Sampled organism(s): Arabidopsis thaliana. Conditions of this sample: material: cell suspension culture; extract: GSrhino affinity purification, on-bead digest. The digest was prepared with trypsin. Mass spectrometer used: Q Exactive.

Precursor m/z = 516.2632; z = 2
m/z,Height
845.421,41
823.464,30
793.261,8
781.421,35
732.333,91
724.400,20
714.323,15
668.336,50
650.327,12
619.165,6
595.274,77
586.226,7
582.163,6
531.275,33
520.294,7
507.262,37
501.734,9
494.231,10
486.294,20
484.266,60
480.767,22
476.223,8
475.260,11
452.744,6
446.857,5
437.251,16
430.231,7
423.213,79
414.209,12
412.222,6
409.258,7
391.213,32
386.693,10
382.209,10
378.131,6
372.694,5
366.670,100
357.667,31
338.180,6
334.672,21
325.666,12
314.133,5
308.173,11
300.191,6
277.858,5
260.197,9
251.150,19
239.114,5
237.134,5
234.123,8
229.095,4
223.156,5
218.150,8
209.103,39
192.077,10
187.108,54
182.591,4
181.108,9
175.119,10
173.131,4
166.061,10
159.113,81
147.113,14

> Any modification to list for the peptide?
Yes, record oxidation on M7.

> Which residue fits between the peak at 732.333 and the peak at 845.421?
The interval measures 113.088 and matches leucine or isoleucine (L/I), residue mass 113.084.

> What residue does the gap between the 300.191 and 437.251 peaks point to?
Measured gap 137.060 versus residue mass 137.059: a match to histidine (H).

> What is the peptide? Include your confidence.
{"SVIHTEM[Oxidation]AK": "99%"}

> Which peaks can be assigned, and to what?
147.113 (y1), 218.150 (y2), 494.231 (y4), 595.274 (y5), 732.333 (y6), 366.670 (y6^2+), 845.421 (y7), 423.213 (y7^2+), 187.108 (b2), 300.191 (b3), 437.251 (b4), 430.231 (y4-CH4SO), 476.223 (y4-H2O), 531.275 (y5-CH4SO), 668.336 (y6-CH4SO), 714.323 (y6-H2O), 334.672 (y6-CH4SO^2+), 357.667 (y6-H2O^2+), 781.421 (y7-CH4SO), 391.213 (y7-CH4SO^2+), 414.209 (y7-H2O^2+), 520.294 (b5-H2O), 159.113 (a2), 409.258 (a4), 484.266 (precursor-CH4SO^2+), 507.262 (precursor-H2O^2+), 223.156 (int(IH-CO)), 239.114 (int(HT)), 251.150 (int(IH)), 378.131 (int(TEM[Oxidation]))